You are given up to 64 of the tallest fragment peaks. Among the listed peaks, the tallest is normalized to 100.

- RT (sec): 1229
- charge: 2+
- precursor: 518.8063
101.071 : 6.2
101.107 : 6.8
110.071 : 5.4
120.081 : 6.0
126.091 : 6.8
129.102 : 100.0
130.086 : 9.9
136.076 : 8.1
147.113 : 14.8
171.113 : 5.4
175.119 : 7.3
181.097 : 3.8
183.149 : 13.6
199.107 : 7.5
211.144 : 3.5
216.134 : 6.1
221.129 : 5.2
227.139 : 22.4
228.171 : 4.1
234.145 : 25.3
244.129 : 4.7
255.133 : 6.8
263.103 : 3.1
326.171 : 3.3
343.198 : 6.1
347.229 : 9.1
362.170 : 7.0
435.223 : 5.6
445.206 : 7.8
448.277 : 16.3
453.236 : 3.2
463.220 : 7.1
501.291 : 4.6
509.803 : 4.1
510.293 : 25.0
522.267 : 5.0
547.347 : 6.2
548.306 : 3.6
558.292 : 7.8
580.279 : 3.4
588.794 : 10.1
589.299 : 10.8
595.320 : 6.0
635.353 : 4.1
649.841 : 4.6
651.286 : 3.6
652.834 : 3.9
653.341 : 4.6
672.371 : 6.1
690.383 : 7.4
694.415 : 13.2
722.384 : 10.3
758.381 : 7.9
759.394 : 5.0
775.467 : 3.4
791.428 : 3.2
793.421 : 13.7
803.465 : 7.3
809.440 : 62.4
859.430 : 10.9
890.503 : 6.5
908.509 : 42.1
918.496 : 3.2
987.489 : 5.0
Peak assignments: a1 101.107; imm(F) 120.081; y1-18 129.102; y1-17 130.086; y1 147.113; b2-17 211.144; y2-18 216.134; b2 228.171; y2 234.145; int. DF 263.103; b3-17 326.171; b3 343.198; y3 347.229; int. VDF 362.170; y4 448.277; int. DFVT 463.220; p-18^2+ 509.803; p-17^2+ 510.293; y5 547.347; b6-18 672.371; b6 690.383; y6 694.415; a7 775.467; y7-18 791.428; b7 803.465; y7 809.440; b8 890.503; y8 908.509
Candidates, best first:
* KVDFVTLSK [0.99]
Modified residues: none
Elemental formula: C48H81N11O14
Precursor error: +1.5 ppm
Cleavages seen: 8 of 8
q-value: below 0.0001
Source protein: HPr kinase/phosphorylase (hprK, B2UMM0)
Position in protein: 9-17
Protein's organism: Akkermansia muciniphila
Observed mass: 1035.598 Da
Order taken from the database: none

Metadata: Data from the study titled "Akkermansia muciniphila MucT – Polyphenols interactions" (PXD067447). The sample derives from Akkermansia muciniphila ATCC BAA-835. Cleaved with trypsin. MS2 spectra: HCD, acquired on Orbitrap Exploris 480.